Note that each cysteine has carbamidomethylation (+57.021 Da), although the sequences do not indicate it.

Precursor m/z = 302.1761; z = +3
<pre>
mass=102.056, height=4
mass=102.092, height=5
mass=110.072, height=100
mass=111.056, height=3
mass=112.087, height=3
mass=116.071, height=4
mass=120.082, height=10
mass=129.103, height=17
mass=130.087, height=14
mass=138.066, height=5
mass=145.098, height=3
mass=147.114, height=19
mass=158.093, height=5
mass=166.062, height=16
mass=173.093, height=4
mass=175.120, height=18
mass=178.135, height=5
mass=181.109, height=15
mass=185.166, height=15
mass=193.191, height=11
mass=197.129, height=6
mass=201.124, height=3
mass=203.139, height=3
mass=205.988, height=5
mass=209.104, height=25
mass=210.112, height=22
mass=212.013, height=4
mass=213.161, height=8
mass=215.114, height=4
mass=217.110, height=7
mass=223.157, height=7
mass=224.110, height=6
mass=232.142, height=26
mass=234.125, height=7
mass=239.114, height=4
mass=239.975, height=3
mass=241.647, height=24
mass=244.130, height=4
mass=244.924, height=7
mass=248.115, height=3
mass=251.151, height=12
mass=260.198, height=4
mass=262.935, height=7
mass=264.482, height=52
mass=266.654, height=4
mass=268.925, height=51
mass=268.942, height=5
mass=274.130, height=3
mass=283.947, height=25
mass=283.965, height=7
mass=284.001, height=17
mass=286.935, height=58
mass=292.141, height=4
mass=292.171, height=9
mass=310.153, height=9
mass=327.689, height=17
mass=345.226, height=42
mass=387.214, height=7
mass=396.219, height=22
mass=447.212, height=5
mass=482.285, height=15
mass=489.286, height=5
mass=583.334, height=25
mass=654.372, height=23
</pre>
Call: IHATHLGR [99%]
Formula: C39H65N15O10 | Precursor error: +2.9 ppm | Intensity explained: 54% | Protein's organism: Homo sapiens | Residues whose order the peaks leave open: none
Peak labels:
mz,ion
110.072,imm. H
264.482,y7^3
345.226,y3
232.142,y2
583.334,y5
209.104,int HA
241.647,y4^2
654.372,y6
396.219,y7^2
175.120,y1
327.689,y6^2
181.109,int HA-CO
482.285,y4
251.151,b2
292.171,y5^2
310.153,int HAT
223.157,a2
387.214,y7-H2O^2
158.093,y1-NH3
447.212,int HATH
292.141,int HAT-H2O
173.093,int AT
239.114,int TH
215.114,y2-NH3
145.098,int AT-CO
112.087,imm. R-NH3

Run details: The specimen is from Homo sapiens. Recorded for this sample: material: saliva; clinical group: healthy; fraction: 2. Proteins were digested with trypsin. Fragmentation used: HCD.